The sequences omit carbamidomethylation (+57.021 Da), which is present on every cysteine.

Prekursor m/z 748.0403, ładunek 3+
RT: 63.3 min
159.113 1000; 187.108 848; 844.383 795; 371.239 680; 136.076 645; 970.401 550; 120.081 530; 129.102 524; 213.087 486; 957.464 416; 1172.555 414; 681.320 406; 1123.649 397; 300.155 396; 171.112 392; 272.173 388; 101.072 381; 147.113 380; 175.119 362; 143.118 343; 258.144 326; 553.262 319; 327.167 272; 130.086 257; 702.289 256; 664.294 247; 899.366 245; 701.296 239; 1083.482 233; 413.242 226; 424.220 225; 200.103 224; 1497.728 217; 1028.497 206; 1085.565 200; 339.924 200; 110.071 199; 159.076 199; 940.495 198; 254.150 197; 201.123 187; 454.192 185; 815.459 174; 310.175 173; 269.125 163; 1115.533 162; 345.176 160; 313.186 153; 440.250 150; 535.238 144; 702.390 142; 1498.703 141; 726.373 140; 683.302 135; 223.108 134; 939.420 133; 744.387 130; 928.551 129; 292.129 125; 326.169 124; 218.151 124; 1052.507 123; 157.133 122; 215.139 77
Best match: SVASLGTQPDLGSALYQENYK with an M+1 precursor
Match probability: 90%
Next best: nothing close
Mods: none
Monoisotopic mass: 2240.0961 Da
Intensity explained: 58%
Backbone bonds with an ion: 14 of 20
Protein: Methylcrotonoyl-CoA carboxylase beta chain, mitochondrial (MCCC2, Q9HCC0)
Protein positions: 27-47
Neutral mass: 2241.099 Da (M+1 peak)
Residues whose order the peaks leave open: S1-V2, L5-Q8, P9-L11
Peaks accounted for:
101.072	immonium Q
129.102	y1-H2O
130.086	y1-NH3
136.076	immonium Y
143.118	internal-VA-CO
147.113	y1
159.076	internal-AS
159.113	a2
171.112	internal-VA
187.108	b2
201.123	internal-SL
213.087	internal-PD
258.144	b3
292.129	internal-YQ
310.175	y2
326.169	internal-PDL
327.167	b4-H2O
345.176	b4
424.220	y3
440.250	b5-H2O
553.262	y4
664.294	y5-NH3
681.320	y5
726.373	b8-H2O
744.387	b8
844.383	y6
957.464	y7
1028.497	y8
1115.533	y9
1172.555	y10
1497.728	y13

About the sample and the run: Species sampled: Homo sapiens. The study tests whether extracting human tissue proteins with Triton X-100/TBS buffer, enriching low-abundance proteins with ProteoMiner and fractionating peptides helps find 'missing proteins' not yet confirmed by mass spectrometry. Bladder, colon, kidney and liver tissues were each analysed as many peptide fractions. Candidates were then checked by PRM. Recorded for this sample: material: liver tissue; method: LC-MS/MS, Q Exactive HF. How were the ions fragmented? By HCD.